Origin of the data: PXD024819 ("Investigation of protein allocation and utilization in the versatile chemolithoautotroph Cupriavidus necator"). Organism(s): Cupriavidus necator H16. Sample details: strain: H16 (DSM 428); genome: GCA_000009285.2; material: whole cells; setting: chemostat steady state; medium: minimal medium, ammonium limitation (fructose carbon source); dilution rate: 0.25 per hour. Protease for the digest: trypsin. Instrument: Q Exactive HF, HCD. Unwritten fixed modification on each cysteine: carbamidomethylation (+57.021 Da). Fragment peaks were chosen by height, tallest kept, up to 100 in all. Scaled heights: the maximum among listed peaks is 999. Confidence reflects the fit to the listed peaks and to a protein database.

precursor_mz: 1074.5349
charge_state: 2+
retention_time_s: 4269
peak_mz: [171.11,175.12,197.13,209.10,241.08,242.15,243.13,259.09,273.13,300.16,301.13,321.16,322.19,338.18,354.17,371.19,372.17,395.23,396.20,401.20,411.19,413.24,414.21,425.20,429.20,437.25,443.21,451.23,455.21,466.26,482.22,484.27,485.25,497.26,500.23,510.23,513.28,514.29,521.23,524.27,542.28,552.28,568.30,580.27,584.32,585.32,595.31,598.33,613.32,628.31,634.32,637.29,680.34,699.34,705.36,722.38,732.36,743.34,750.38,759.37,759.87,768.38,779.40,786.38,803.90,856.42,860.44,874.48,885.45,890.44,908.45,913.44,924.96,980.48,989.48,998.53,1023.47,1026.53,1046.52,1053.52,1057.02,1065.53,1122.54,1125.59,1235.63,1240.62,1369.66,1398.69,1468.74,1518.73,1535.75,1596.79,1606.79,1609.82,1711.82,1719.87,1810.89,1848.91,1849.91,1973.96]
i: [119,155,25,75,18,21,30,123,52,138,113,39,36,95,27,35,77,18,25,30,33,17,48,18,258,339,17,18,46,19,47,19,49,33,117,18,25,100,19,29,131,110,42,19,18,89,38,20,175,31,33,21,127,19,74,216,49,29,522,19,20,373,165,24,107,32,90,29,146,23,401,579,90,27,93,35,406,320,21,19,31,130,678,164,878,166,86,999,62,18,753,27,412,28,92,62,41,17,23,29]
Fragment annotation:
- y1+, 175.12
- y2+, 338.18
- y3+, 437.25
- y4+, 552.28
- y5+, 680.34
- y6+, 779.40
- y7+, 908.45
- y8+, 1023.47
- y9+, 1122.54
- y10+, 1235.63
- y11+, 1398.69
- y12+, 1535.75
- y12++, 768.38
- y13+, 1606.79
- y13++, 803.90
- y14+, 1719.87
- y14++, 860.44
- y15+, 1848.91
- y15++, 924.96
- y16++, 989.48
- b2+, 171.11
- b3+, 300.16
- b4+, 429.20
- b5+, 542.28
- b6+, 613.32
- b7+, 750.38
- b8+, 913.44
- b9+, 1026.53
- b10+, 1125.59
- b11+, 1240.62
- b12+, 1369.66
- b13+, 1468.74
- b14+, 1596.79
- b15+, 1711.82
- b16+, 1810.89
- b17+, 1973.96
- y2-NH3+, 321.16
- y7-H2O+, 890.44
- y12-NH3+, 1518.73
- y12-H2O++, 759.37
- y12-NH3++, 759.87
- y16-H2O++, 980.48
- b4-H2O+, 411.19
- b5-H2O+, 524.27
- b6-H2O+, 595.31
- b7-H2O+, 732.36
- a4+, 401.20
- a5+, 514.29
- a6+, 585.32
- a7+, 722.38
- a8+, 885.45
- a9+, 998.53
- precursor-H2O++, 1065.53
- internal AH, 209.10
- internal EE-H2O, 241.08
- internal IE, 243.13
- internal EE, 259.09
- internal HY-CO, 273.13
- internal HY, 301.13
- internal LAH, 322.19
- internal HYI, 414.21
- internal EELA, 443.21
- internal ELAH, 451.23
- internal LAHY, 485.25
- internal HYIV, 513.28
- y15+ isotope, 1849.91
Proposed sequence: GIEELAHYIVDEVQDVYR, probability 99%
Mods: none | Precursor mass error: +0.8 ppm | From protein: DNA-directed RNA polymerase subunit beta' (rpoC, Q0K607) | Residues: 1231-1248 | Organism: Cupriavidus necator | Observed mass: 2147.055 Da | Order not fixed by the main ion series: G1-I2